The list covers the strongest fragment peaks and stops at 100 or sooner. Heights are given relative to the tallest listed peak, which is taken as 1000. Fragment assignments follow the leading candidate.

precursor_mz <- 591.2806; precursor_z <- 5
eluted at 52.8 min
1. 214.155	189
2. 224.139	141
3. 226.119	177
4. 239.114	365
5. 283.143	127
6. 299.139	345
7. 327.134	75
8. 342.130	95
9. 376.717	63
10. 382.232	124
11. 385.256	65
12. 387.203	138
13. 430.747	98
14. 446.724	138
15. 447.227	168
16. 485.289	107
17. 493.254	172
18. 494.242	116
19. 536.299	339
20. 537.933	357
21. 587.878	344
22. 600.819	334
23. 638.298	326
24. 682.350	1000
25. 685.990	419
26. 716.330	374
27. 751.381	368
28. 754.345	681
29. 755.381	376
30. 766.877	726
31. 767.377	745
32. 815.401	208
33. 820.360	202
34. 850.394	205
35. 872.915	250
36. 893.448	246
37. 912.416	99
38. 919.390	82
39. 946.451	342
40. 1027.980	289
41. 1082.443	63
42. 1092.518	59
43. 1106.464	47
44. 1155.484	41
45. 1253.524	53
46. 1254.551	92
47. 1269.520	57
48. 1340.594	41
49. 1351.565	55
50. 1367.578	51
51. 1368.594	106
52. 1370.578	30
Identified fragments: y3 +LPR at 385.26, y6++ +HVM at 376.72, y8++ +YR at 536.30, y9++ +E at 600.82, y10++ +Y at 682.35, y12++ +EH at 815.40, y13++ +D at 872.92, y14++ +F at 946.45, y15++ +Y at 1027.98, b2-H2O at 224.14, b3-H2O at 387.20, a2 at 214.16, precursor-NH3^5 at 587.88
Suggested sequence: QIYYSDKYFDEHYEYRHVMLPR - probable, 90%
PTMs: none; Calculated monoisotopic mass: 2951.3701 Da; Explained intensity: 32%; Bond coverage: 9 of 21; Protein match: Cyclin-dependent kinases regulatory subunit 2 (Cks2, P56390); Taxon: Mus musculus; Residues the ladder does not order: Q1-K7, E11-H12, Y15-R16, H17-M19, L20-R22

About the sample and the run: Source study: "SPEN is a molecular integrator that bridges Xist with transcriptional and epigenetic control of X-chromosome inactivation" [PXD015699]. Derived from Mus musculus. Conditions of this sample: material: nuclear extract; extract: GFP-trap immunoprecipitate. Digested with trypsin. The fragmentation method was HCD, and the measurements were made on Q Exactive HF-X.